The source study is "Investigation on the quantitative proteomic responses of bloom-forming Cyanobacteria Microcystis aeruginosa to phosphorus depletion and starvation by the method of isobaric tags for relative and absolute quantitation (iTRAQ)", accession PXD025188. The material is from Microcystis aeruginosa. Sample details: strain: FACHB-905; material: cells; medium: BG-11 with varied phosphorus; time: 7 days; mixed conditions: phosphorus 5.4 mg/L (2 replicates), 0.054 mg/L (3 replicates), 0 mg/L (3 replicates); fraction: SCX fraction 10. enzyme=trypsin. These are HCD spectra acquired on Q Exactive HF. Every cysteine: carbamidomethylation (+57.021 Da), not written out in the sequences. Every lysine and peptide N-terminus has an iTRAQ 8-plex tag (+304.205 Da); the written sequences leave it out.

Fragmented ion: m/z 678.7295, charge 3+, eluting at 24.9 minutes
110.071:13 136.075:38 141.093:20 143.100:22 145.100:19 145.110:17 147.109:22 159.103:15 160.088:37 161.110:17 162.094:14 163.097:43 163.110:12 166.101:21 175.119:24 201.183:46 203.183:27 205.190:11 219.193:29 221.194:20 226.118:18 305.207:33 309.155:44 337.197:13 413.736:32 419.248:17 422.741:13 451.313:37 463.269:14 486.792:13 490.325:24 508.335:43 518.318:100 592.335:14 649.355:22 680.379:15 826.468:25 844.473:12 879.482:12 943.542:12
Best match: GGVPQTVVLDQQGK
Confidence: confident
Calculated monoisotopic mass: 2033.1731 Da
Precursor error: -3.1 ppm
Bond coverage: 7 of 13
Species: Microcystis aeruginosa
Precursor neutral mass: 2033.167 Da
Order not fixed by the main ion series: G1-G2, P4-T6, V8-L9, D10-Q12
Interpreted peaks: y1 at 451.313, y2 at 508.335, y5 at 879.482, b2 at 419.248, b3 at 518.318, b6 at 844.473, b7 at 943.542, b6-H2O at 826.468, a3 at 490.325, whole tag at 305.207